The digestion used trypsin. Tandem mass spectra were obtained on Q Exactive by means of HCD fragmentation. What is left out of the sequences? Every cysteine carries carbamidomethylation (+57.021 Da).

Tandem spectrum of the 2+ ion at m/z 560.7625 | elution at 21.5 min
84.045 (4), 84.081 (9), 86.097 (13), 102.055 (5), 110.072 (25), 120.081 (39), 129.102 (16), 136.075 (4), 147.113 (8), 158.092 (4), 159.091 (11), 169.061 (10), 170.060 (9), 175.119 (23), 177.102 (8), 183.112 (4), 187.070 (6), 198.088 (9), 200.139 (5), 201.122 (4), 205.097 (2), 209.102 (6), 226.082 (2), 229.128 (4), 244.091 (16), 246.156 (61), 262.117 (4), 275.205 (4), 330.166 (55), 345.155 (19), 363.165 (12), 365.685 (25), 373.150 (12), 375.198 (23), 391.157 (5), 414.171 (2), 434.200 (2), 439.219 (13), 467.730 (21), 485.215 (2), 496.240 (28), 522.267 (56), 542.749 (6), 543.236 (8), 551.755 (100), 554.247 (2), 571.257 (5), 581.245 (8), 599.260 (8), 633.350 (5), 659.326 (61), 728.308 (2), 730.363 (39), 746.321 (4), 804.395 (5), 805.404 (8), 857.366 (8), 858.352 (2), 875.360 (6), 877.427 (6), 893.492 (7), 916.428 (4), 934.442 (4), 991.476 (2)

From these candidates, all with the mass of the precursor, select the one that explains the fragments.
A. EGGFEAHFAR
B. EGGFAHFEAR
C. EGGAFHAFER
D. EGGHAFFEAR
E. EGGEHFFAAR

EGGFAHFEAR, candidate B.

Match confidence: 99%
Fragment ions: imm E-H2O 84.045, a1+ 102.055, imm H 110.072, imm F 120.081, y1-NH3+ 158.092, b2-H2O+ 169.061, y1+ 175.119, int. GF-CO 177.102, b2+ 187.070, int. GF 205.097, int. AH 209.102, b3-H2O+ 226.082, y2-NH3+ 229.128, b3+ 244.091, y2+ 246.156, int. GGF 262.117, y5++ 330.166, a4+ 363.165, y6++ 365.685, b4-H2O+ 373.150, y3+ 375.198, b4+ 391.157, y7++ 439.219, y8++ 467.730, int. AHFE 485.215, y9++ 496.240, y4+ 522.267, prec-H2O++ 551.755, b6-H2O+ 581.245, b6+ 599.260, y5+ 659.326, b7-H2O+ 728.308, y6+ 730.363, b7+ 746.321, b8-H2O+ 857.366, b8+ 875.360, y7+ 877.427, y8+ 934.442, y9+ 991.476